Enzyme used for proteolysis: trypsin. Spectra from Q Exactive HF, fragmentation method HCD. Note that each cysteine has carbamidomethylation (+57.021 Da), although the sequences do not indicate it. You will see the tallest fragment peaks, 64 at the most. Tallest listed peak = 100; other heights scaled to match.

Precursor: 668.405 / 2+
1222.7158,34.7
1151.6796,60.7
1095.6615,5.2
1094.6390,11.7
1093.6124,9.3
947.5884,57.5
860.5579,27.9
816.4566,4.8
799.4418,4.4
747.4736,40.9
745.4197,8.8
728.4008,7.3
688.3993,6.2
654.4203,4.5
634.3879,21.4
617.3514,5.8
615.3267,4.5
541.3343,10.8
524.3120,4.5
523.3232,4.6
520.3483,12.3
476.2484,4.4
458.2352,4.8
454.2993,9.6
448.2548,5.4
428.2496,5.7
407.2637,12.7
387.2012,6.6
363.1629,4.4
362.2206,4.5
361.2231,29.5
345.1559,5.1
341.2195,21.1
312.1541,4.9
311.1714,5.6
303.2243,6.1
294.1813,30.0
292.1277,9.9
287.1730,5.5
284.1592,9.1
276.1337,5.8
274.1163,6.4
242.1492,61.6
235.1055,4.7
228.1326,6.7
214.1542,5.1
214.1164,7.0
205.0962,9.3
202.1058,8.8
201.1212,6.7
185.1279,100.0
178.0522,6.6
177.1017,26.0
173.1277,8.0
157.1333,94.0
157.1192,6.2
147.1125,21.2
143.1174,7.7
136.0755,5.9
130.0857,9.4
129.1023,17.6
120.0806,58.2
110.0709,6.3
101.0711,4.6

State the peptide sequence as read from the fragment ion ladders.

A neutral mass of 1334.795 Da follows from the precursor at m/z 668.405 with charge 2+.

From the C-terminus, the y series, with water plus one proton (19.018) as its origin:
y1 147.1125: +128.0947 = K
y2 294.1813: +147.0688 = F
y3 407.2637: +113.0824 = L/I
y4 520.3483: +113.0846 = L/I
y5 634.3879: +114.0396 = N
y6 747.4736: +113.0857 = L/I
y7 860.5579: +113.0843 = L/I
y8 947.5884: +87.0305 = S
y10 1151.6796: +204.0912 = a gap consistent with F + G
y11 1222.7158: +71.0362 = A
The last y ion falls 113.09 short of MH+, which corresponds to L/I

b series, N-terminal residue first, counted from a proton (1.007):
b2 185.1279: +184.1206 = a gap consistent with A + L/I
b3 242.1492: +57.0213 = G
b5 476.2484: +234.0992 = a gap consistent with A + Y, or F + S, or H + P
b(n) 816.4566: +340.2082 = unidentified residues

Given the precursor mass, the b ion at 242.1492 and the y ion at 947.5884 break bonds that are 147.07 apart: F

The match is the peptide IAGFSLLNLLFK. Its calculated mass is 1334.796 Da. These steps cannot tell L from I.

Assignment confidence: 99%
Assignments: 147.1125 y1, 294.1813 y2, 407.2637 y3, 520.3483 y4, 634.3879 y5, 747.4736 y6, 860.5579 y7, 947.5884 y8, 1151.6796 y10, 1222.7158 y11, 185.1279 b2, 242.1492 b3, 476.2484 b5, 816.4566 b8, 129.1023 y1-H2O, 130.0857 y1-NH3, 458.2352 b5-H2O, 157.1333 a2, 214.1542 a3, 448.2548 a5, 173.1277 internal-SL-CO, 177.1017 internal-GF-CO, 201.1212 internal-SL, 205.0962 internal-GF, 228.1326 internal-LN, 235.1055 internal-FS, 274.1163 internal-GFS-H2O, 276.1337 internal-AGF, 292.1277 internal-GFS, 341.2195 internal-LLN, 363.1629 internal-AGFS, 428.2496 internal-SLLN, 454.2993 internal-LLNL, 120.0806 immonium F